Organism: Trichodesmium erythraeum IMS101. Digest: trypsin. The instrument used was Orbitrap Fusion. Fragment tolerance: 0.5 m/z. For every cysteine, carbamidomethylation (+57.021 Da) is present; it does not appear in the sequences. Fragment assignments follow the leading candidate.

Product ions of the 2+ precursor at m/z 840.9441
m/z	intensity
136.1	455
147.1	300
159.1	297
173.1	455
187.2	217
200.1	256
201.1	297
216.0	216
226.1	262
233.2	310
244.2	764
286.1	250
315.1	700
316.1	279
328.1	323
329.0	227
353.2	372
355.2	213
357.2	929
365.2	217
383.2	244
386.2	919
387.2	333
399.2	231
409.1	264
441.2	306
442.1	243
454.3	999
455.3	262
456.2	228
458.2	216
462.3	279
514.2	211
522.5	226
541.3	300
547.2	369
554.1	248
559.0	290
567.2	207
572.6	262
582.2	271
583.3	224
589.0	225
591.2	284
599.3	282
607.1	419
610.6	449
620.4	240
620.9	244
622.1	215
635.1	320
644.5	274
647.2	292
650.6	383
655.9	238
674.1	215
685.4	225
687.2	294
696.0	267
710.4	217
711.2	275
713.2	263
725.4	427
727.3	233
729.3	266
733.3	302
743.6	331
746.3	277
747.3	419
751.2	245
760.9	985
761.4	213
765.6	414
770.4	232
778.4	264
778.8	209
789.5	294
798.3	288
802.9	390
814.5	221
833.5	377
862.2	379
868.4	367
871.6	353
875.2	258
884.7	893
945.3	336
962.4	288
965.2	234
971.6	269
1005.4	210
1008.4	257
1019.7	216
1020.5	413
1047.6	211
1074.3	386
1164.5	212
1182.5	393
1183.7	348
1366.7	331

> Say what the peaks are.
mz,ion
147.1,y1
159.1,a2
187.2,b2
226.1,y2-H2O
244.2,y2
315.1,b3
357.2,y3
386.2,b4
387.2,b4 iso1
454.3,y4
455.3,y4 iso1
770.4,b8
798.3,y7
1182.5,y11
1183.7,y11 iso1
1366.7,y13

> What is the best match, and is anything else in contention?
1. DAQAIGTILDNDPLPK 0.99

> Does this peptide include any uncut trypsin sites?
Missed sites: 0.

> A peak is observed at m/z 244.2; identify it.
The ion y2 accounts for m/z 244.2: the last 2 residues (PK), charge 1+.

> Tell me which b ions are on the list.
b2, b3, b4 and b8.